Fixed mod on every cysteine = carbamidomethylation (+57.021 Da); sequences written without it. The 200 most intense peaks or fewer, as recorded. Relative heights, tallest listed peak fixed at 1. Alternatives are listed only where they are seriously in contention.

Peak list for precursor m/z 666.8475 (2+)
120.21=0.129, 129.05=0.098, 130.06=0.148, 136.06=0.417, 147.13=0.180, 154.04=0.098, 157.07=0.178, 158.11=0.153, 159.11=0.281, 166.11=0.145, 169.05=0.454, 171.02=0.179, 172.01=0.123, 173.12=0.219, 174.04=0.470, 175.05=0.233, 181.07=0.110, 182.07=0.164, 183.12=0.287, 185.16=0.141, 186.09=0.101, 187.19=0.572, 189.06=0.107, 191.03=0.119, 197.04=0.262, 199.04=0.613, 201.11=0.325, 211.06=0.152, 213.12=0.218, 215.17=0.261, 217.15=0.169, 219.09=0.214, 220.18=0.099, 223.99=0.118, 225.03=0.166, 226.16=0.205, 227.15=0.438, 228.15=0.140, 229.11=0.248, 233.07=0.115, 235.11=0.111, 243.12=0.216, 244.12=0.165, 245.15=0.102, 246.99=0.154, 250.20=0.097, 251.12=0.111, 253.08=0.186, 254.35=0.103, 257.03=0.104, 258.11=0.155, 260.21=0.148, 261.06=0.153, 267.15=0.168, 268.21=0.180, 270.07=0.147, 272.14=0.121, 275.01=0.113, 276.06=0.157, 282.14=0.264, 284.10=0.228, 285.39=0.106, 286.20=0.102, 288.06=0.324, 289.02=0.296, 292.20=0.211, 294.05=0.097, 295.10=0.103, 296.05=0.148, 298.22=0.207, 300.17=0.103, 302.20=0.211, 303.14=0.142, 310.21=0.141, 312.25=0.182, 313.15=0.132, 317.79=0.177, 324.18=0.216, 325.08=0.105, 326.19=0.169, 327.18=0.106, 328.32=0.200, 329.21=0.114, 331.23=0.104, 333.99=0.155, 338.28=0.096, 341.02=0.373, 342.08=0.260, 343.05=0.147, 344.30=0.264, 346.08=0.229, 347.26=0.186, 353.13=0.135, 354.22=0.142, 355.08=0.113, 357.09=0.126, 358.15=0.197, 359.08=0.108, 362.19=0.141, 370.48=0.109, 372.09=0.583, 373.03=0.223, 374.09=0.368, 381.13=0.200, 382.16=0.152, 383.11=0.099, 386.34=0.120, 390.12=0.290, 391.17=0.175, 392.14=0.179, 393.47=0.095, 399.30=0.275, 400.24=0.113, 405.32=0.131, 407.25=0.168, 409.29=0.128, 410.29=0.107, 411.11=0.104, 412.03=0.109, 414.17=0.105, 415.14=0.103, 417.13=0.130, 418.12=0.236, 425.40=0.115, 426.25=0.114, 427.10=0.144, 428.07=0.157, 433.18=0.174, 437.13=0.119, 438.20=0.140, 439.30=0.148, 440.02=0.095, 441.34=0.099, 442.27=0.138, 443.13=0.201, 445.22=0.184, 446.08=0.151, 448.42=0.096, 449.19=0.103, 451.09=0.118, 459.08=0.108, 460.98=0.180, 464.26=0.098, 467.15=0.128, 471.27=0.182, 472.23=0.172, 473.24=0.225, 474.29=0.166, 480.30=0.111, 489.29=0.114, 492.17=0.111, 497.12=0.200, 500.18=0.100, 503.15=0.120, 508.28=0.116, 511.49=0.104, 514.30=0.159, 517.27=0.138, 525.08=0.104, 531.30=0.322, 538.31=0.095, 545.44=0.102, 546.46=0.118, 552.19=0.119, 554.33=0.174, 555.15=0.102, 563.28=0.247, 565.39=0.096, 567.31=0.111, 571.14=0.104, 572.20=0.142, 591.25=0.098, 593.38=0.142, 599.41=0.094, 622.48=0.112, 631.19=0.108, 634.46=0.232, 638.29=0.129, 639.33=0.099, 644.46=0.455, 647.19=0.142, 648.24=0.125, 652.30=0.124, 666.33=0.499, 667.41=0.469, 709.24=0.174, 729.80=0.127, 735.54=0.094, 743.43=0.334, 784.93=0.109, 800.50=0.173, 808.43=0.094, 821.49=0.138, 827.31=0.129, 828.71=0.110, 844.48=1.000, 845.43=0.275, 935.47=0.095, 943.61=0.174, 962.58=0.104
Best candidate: (ac)-MDTVTVLNELR
Certainty: firm
Theoretical neutral mass: 1331.6755 Da | Error: +3.7 ppm | Observed mass: 1331.680 Da | Stretches of unproven order: D2-T3, N8-E9, L10-R11
Annotation: 174.04: b1+ | 261.06: a2+ | 288.06: y2+ | 372.09: b3-H2O+ | 390.12: b3+ | 531.30: y4+ | 572.20: b5-H2O+ | 644.46: y5+ | 743.43: y6+ | 844.48: y7+ | 845.43: y7+ isotope | 943.61: y8+

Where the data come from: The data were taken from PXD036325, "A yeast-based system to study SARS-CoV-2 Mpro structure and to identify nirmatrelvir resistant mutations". The study's record names Saccharomyces cerevisiae and Caenorhabditis elegans. The study builds a yeast system in which growth reports SARS-CoV-2 main protease (Mpro) activity and uses it to find nirmatrelvir-resistant Mpro mutants. The proteomics part compares whole-cell proteomes of yeast expressing active Mpro against yeast expressing the catalytically inactive C145A mutant, with three independent cultures each. Yeast (BY4741 pdr5Δ) induced in SC-Ura with 2% galactose for 6 h; protein extraction, in-solution tryptic digestion, desalting; 600 ng peptides analysed by nanoLC C18 ESI-MS/MS on an Orbitrap Fusion Lumos in positive mode; label-free quantification. Sample details: strain: BY4741 pdr5 deletion; material: whole-cell lysate; medium: SC-Ura with 2% galactose; time: 6 h galactose induction. Spectra from Orbitrap Fusion Lumos. Fragment masses are of low resolution, good to about 0.5 m/z.